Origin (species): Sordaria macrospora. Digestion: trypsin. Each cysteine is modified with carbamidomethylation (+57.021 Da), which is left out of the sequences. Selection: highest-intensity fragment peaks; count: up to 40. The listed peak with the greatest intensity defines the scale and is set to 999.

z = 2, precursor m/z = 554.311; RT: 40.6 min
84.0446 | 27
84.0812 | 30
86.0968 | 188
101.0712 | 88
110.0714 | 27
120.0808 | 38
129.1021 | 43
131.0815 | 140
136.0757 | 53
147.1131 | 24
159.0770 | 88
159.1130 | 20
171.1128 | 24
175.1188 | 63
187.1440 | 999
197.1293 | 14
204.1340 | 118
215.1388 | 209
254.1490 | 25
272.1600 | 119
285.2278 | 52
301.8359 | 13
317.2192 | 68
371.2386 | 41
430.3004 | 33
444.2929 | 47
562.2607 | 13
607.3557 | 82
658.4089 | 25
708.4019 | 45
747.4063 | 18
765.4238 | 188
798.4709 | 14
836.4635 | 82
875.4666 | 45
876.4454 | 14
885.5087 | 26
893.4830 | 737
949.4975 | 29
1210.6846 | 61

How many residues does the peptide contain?
Its length is 11 residues.

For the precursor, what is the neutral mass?
1106.607 Da, obtained as 2 × (m/z − 1.00728).

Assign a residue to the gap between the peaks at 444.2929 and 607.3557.
Delta = 163.0628; match: tyrosine (Y) (residue mass 163.0633).

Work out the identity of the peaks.
175.1188 y1 | 444.2929 y4 | 607.3557 y5 | 708.4019 y6 | 765.4238 y7 | 836.4635 y8 | 893.4830 y9 | 215.1388 b2 | 272.1600 b3 | 875.4666 y9-H2O | 197.1293 b2-H2O | 254.1490 b3-H2O | 187.1440 a2 | 131.0815 internal GT-CO | 159.0770 internal GT | 171.1128 internal LG | 86.0968 imm. L/I | 136.0757 imm. Y

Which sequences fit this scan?
TLGAGTYGIVR
Confidence: 0.99

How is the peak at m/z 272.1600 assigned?
That peak, m/z 272.1600, is b3: the first 3 residues (TLG), charge 1+.